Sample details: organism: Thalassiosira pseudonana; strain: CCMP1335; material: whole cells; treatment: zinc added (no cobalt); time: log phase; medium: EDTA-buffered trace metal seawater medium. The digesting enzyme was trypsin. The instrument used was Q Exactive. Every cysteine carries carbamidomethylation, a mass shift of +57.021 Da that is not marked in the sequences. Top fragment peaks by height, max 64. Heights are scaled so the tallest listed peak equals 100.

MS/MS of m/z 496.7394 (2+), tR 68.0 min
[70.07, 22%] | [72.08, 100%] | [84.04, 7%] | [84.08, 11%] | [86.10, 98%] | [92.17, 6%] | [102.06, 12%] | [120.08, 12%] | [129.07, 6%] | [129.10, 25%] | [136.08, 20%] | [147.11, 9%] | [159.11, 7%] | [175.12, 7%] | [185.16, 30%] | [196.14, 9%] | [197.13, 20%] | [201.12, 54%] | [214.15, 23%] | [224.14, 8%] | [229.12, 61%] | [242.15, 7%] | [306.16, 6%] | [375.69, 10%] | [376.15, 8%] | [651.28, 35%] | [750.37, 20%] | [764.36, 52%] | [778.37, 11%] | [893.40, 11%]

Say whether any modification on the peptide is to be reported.
None.

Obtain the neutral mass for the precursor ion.
991.464 Da, calculated as (m/z − 1.00728) × 2.

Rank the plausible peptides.
1. VEISEEMR (confident)

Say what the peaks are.
72.08 -> V immonium, 86.10 -> L/I immonium, 229.12 -> b2, 201.12 -> a2, 764.36 -> y6, 651.28 -> y5, 102.06 -> E immonium, 893.40 -> y7, 175.12 -> y1, 84.04 -> E-H2O immonium, 306.16 -> y2

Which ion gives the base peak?
Peak at m/z 72.08, assigned V immonium: the immonium ion of valine.

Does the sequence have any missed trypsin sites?
Count: 0.

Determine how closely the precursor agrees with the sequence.
By calculation the m/z is 496.7395, which means an error of -0.2 ppm.